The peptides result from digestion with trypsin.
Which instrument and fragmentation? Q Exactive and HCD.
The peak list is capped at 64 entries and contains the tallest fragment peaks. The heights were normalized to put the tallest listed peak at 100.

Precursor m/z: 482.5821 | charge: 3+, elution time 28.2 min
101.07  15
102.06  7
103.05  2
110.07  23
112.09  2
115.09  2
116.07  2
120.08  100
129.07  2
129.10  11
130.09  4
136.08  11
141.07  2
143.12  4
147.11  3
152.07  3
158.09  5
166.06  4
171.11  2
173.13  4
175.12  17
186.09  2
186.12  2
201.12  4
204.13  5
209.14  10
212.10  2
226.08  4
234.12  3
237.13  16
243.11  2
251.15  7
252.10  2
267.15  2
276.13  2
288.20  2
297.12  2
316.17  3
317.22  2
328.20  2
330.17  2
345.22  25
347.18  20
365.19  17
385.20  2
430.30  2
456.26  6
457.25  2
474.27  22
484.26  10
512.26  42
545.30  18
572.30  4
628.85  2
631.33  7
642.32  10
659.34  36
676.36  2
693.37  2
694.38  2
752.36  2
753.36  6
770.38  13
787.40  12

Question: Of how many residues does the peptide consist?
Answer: Its length is 12 residues.

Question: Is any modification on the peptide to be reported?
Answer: None.

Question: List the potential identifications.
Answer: HVQFFQNAEGLR
Conf.: 99%

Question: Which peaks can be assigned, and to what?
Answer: Imm-Q (101.07) | Imm-E (102.06) | Imm-H (110.07) | Imm-R-NH3 (112.09) | Imm-F (120.08) | internal GL-CO (143.12) | y1-NH3 (158.09) | internal GL (171.11) | y1 (175.12) | internal NA (186.09) | a2 (209.14) | b2 (237.13) | internal QN (243.11) | internal QF (276.13) | y2 (288.20) | y3-NH3 (328.20) | b5²⁺ (330.17) | y3 (345.22) | b3-H2O (347.18) | b3 (365.19) | y4-H2O (456.26) | y4-NH3 (457.25) | y4 (474.27) | a4 (484.26) | b4 (512.26) | y5 (545.30) | y6-NH3 (642.32) | y7-NH3 (770.38) | b6 (787.40)

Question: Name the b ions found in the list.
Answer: b2, b3, b4, b5 and b6.